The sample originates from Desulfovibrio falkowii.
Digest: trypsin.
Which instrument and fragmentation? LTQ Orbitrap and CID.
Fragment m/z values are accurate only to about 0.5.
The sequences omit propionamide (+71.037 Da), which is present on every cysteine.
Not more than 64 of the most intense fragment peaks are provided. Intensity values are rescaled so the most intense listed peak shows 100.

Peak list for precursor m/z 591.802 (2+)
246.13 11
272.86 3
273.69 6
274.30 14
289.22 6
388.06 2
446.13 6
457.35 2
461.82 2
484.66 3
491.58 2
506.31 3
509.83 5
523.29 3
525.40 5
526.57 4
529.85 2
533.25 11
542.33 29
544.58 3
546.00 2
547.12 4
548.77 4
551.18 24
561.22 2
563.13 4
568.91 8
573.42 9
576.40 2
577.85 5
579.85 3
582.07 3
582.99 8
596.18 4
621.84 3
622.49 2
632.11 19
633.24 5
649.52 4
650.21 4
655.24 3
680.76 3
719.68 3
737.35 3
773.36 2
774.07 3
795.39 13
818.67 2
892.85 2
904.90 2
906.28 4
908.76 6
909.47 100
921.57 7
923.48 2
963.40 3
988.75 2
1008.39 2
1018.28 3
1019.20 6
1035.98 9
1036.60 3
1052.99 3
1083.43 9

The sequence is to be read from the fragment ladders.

The precursor at m/z 591.802 with charge 2+ has a neutral mass of 1181.589 Da.

The y series is read from the C-terminus and starts from water plus a proton (19.018):
y? 533.25: +514.23 = an unread stretch
y? 795.39: +262.14 = tentatively D + F, or D + M(+15.99), or M + M, or V + Y, order unknown
y? 909.47: +114.08 = N
y? 1083.43: +173.96 = C(+71.04)
Intact peptide (MH+) less the final y ion: 99.17 = V

b ladder, starting at 1.007 for a proton, read from the N-terminus:
b? 388.06: +387.05 = an unread stretch
b? 551.18: +163.12 = Y
b? 650.21: +99.03 = V
b? 737.35: +87.14 = S
b? 923.48: +186.13 = W
The gap from the last b ion to the whole peptide (MH+, less water) is 241.11, which corresponds to tentatively K/Q + L/I, order unknown

From these steps alone: VCNYVSW<241.11>.

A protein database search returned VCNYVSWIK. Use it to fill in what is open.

The gap of 241.11 is IK, calculated 241.179.
Calculated mass 1181.590 Da; observed 1181.589 Da.

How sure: 0.99
Marked peaks: 246.13 a2+; 388.06 b3+; 533.25 y4+; 542.33 y8++; 551.18 b4+; 650.21 b5+; 737.35 b6+; 795.39 y6+; 906.28 b7-NH3+; 909.47 y7+; 923.48 b7+; 1083.43 y8+